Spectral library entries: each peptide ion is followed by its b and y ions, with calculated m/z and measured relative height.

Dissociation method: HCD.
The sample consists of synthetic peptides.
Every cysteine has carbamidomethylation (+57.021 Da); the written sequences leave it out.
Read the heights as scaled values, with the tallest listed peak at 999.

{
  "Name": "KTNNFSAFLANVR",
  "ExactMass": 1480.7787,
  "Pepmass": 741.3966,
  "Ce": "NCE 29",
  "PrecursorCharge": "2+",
  "mz": [175.119, 230.150, 274.187, 344.193, 388.230, 459.267, 572.352, 605.304, 692.336, 719.420, 763.373, 790.457, 877.489, 910.442, 1023.526, 1024.557, 1138.600, 1252.643, 1353.691],
  "intensity": [142, 67, 50, 61, 60, 159, 187, 56, 54, 289, 21, 364, 999, 28, 26, 449, 266, 489, 520],
  "label": ["y1", "b2", "y2", "b3", "y3", "y4", "y5", "b5", "b6", "y6", "b7", "y7", "y8", "b8", "b9", "y9", "y10", "y11", "y12"]
}

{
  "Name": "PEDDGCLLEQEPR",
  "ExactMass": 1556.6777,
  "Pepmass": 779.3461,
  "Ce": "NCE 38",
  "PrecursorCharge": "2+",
  "mz": [175.119, 227.103, 272.172, 342.130, 386.203, 457.157, 529.273, 658.315, 674.209, 771.400, 884.484, 1044.514, 1101.536, 1216.563, 1331.590, 1460.632],
  "intensity": [675, 316, 999, 301, 67, 172, 280, 299, 78, 331, 280, 118, 376, 221, 298, 173],
  "label": ["y1", "b2", "y2", "b3", "y6++", "b4", "y4", "y5", "b6", "y6", "y7", "y8", "y9", "y10", "y11", "y12"]
}

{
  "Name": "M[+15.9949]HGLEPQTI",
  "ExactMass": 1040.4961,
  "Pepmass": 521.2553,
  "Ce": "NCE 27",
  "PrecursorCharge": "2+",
  "mz": [132.102, 233.150, 285.102, 292.628, 341.155, 342.123, 405.184, 455.207, 455.708, 458.261, 584.250, 681.302, 809.361, 910.409],
  "intensity": [180, 553, 153, 18, 62, 33, 128, 135, 291, 192, 999, 62, 549, 84],
  "label": ["y1", "y2", "b2", "b5++", "b6++", "b3", "b7++", "b4", "b8++", "y4", "b5", "b6", "b7", "b8"]
}

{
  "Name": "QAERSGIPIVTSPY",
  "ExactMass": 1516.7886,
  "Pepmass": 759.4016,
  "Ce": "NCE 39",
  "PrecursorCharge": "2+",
  "mz": [182.081, 200.103, 279.134, 329.146, 366.166, 371.696, 420.222, 476.764, 485.247, 572.279, 629.300, 679.366, 742.384, 839.437, 952.521, 1051.589, 1152.637, 1239.669],
  "intensity": [50, 14, 999, 12, 80, 37, 150, 5, 26, 11, 66, 13, 307, 15, 154, 45, 17, 35],
  "label": ["y1", "b2", "y2", "b3", "y3", "b7++", "b8++", "b9++", "b4", "b5", "b6", "y6", "b7", "b8", "b9", "b10", "b11", "b12"]
}

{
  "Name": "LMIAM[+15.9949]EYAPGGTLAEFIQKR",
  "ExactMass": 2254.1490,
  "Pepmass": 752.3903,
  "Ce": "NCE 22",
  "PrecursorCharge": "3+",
  "mz": [175.119, 245.132, 358.216, 429.253, 576.288, 658.870, 694.388, 705.331, 775.920, 840.441, 868.394, 891.505, 913.959, 939.431, 949.477, 1006.019],
  "intensity": [35, 607, 284, 165, 150, 482, 417, 152, 626, 567, 71, 60, 619, 82, 999, 491],
  "label": ["y1", "b2", "b3", "b4", "b5", "y12++", "y13++", "b6", "y14++", "y15++", "b7", "y7", "y16++", "b8", "y17++", "y18++"]
}

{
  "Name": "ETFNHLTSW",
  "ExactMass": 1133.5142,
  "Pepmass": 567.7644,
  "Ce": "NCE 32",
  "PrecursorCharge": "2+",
  "mz": [205.097, 231.098, 292.129, 393.177, 492.209, 629.268, 643.320, 742.352, 757.363, 843.400, 904.431, 930.432, 1005.479],
  "intensity": [999, 76, 813, 27, 16, 198, 50, 243, 63, 158, 88, 77, 17],
  "label": ["y1", "b2", "y2", "y3", "b4", "b5", "y5", "b6", "y6", "b7", "y7", "b8", "y8"]
}

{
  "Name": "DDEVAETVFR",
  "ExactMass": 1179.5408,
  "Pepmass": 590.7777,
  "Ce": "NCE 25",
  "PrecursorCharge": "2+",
  "mz": [175.119, 231.061, 322.187, 326.177, 360.104, 361.695, 421.256, 459.172, 475.751, 522.303, 530.209, 533.264, 651.346, 659.252, 722.383, 760.300, 821.452, 859.368, 950.494, 1006.436],
  "intensity": [39, 287, 94, 4, 796, 8, 68, 214, 18, 191, 65, 2, 290, 19, 999, 8, 280, 2, 60, 2],
  "label": ["y1", "b2", "y2", "y5++", "b3", "y6++", "y3", "b4", "y8++", "y4", "b5", "y9++", "y5", "b6", "y6", "b7", "y7", "b8", "y8", "b9"]
}

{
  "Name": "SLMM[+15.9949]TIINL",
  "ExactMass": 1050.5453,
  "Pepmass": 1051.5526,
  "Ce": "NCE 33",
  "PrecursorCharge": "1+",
  "mz": [201.123, 332.164, 479.199, 580.247],
  "intensity": [593, 967, 873, 999],
  "label": ["b2", "b3", "b4", "b5"]
}